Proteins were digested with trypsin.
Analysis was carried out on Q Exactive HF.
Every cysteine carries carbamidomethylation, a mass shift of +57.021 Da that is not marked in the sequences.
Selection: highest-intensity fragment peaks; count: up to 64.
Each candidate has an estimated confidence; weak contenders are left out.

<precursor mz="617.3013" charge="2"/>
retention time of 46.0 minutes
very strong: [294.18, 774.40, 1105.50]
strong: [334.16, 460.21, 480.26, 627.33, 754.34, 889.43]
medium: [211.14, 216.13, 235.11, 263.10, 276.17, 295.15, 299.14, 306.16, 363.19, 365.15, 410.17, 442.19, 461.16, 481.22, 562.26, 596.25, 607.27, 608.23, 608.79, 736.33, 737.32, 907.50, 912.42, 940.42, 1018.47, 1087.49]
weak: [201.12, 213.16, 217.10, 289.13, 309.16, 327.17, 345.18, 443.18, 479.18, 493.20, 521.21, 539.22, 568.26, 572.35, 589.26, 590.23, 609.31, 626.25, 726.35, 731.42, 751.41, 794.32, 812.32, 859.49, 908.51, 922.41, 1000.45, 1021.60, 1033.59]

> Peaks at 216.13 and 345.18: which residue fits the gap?
Gap of 129.05 observed, consistent with residue mass 129.04 for glutamate (E).

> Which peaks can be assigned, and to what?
{"294.18": "y2", "1105.50": "y8", "774.40": "y5", "480.26": "y3", "889.43": "y6", "754.34": "b6", "627.33": "y4", "334.16": "internal FW", "460.21": "b4", "306.16": "internal FW-CO", "1018.47": "y7", "940.42": "b7", "235.11": "internal N(+0.98)F-CO", "410.17": "internal N(+0.98)FF", "607.27": "b5", "276.17": "y2-H2O", "442.19": "b4-H2O", "1087.49": "b8", "736.33": "b6-H2O", "596.25": "internal N(+0.98)FFW", "295.15": "internal FF", "216.13": "b2", "263.10": "internal N(+0.98)F", "608.79": "parent-NH3^2+", "737.32": "b6-NH3", "345.18": "b3", "726.35": "a6", "922.41": "b7-H2O", "1000.45": "y7-H2O", "479.18": "internal SEN(+0.98)F", "589.26": "b5-H2O", "327.17": "b3-H2O", "539.22": "internal EN(+0.98)FF"}

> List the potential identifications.
KSEN(+0.98)FFWFK (very strong, 99%)

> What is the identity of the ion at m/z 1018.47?
Ion: y7. m/z: 1018.47. Corresponds to the last 7 residues (ENFFWFK), charge 1+.